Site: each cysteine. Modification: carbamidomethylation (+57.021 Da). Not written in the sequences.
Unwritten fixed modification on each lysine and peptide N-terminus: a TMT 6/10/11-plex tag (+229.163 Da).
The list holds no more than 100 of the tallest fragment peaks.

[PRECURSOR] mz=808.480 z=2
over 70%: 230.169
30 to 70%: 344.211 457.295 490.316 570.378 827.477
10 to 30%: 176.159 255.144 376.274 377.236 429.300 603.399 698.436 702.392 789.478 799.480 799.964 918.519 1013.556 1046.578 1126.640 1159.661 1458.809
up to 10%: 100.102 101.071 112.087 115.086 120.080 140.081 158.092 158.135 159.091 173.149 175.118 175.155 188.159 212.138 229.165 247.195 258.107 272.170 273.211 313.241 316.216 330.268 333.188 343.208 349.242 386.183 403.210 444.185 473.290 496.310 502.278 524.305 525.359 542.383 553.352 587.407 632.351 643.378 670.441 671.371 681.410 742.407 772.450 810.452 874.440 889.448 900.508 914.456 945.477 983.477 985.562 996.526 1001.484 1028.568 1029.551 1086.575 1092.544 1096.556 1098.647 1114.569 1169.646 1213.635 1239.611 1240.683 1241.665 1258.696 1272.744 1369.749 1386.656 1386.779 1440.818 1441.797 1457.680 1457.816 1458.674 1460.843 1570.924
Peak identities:
- 376.274: y1
- 490.316: y2
- 603.399: y3
- 789.478: y4
- 918.519: y5
- 1046.578: y6
- 1159.661: y7
- 1272.744: y8
- 344.211: b1
- 457.295: b2
- 570.378: b3
- 698.436: b4
- 827.477: b5
- 1013.556: b6
- 1126.640: b7
- 1240.683: b8
- 473.290: y2-NH3
- 772.450: y4-NH3
- 900.508: y5-H2O
- 1028.568: y6-H2O
- 1029.551: y6-NH3
- 553.352: b3-NH3
- 681.410: b4-NH3
- 810.452: b5-NH3
- 996.526: b6-NH3
- 316.216: a1
- 429.300: a2
- 542.383: a3
- 670.441: a4
- 985.562: a6
- 1098.647: a7
- 799.480: precursor-H2O^2
- 799.964: precursor-NH3^2
- 258.107: internal QE
- 444.185: internal QEW
- 101.071: Imm-Q
- 159.091: Imm-W
- 230.169: whole tag
Matches:
  NLIQEWLNK [very strong, 99%]
Modifications: only the fixed ones; Formula: C69[13C]8H124N16[15N]2O19; Calculated monoisotopic mass: 1614.9499 Da; Bonds covered: 8 of 8; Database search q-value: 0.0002; Source protein: alkaline phosphatase (NEMVEDRAFT_v1g162264, A7RSL3); Organism: Nematostella vectensis; Measured neutral mass: 1614.945 Da

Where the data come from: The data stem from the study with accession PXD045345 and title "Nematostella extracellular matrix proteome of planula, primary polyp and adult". Material from Nematostella vectensis was analysed. Digestion enzyme: trypsin. Tandem mass spectra were obtained on Q Exactive.